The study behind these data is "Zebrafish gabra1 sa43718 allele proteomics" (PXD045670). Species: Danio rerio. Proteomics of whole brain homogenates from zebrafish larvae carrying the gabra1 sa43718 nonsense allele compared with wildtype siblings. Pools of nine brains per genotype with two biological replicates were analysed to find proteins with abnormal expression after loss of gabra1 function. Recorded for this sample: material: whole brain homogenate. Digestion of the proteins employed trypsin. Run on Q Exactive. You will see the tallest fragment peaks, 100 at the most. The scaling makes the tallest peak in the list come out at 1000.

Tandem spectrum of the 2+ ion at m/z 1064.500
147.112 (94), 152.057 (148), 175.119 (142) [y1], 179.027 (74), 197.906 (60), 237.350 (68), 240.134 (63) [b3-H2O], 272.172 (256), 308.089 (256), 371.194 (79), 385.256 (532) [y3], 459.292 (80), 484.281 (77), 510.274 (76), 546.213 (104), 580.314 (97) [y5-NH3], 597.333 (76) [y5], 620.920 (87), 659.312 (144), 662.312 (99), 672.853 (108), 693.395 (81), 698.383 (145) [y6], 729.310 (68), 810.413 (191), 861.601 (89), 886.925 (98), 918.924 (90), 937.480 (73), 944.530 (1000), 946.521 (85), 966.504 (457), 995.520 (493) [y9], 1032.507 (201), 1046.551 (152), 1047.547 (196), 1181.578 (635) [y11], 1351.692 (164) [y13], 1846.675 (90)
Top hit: VSAENEM[Oxidation]GIGEPAETPDPIR
Confidence: 0.90
Runners-up: nothing close
Modified residues: oxidation on M7
Elemental formula: C88H142N24O35S
Bonds covered: 7 of 19
Protein match: Titin isoform X1 (ttn.2, A0AC58GHF7)
Species: Danio rerio
Observed mass: 2126.985 Da
Residues the ladder does not order: V1-M7, G8-I9, G10-E11, P12-E14, P16-D17, P18-I19